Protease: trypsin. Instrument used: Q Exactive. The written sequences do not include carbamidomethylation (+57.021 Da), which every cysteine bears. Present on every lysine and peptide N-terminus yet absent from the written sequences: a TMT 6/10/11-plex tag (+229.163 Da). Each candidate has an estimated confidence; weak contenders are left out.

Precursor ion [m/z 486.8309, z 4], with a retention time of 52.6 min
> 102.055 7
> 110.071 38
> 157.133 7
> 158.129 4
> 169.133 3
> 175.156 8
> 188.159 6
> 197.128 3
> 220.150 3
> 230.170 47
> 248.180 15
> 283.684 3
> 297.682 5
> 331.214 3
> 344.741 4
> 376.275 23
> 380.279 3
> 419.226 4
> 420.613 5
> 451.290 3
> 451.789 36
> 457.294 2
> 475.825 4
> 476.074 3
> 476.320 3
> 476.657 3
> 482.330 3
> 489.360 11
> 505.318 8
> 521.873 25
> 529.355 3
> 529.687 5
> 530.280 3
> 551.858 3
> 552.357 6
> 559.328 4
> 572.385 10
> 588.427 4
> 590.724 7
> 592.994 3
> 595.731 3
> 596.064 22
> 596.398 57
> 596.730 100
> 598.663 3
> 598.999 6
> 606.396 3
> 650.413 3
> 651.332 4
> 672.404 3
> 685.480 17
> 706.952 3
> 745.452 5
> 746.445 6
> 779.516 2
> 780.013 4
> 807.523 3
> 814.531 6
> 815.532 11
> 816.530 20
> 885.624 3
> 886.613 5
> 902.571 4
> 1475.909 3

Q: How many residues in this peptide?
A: Peptide length = 9 residues.

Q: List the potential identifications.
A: TKVDKPVLK
Posterior probability: 99%

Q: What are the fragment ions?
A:
* 230.170 = tag ion
* 331.214 = b1
* 344.741 = b2^2
* 376.275 = y1
* 420.613 = b5^3
* 451.789 = b4^2
* 482.330 = p-H2O^4
* 489.360 = y2
* 521.873 = y5^2
* 588.427 = y3
* 685.480 = y4
* 902.571 = b4

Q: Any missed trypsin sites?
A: 1 missed: after K2.

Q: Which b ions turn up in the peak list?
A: b1, b2, b4 and b5.

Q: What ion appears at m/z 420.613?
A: m/z 420.613: b5^3, the first 5 residues (TKVDK), charge 3+.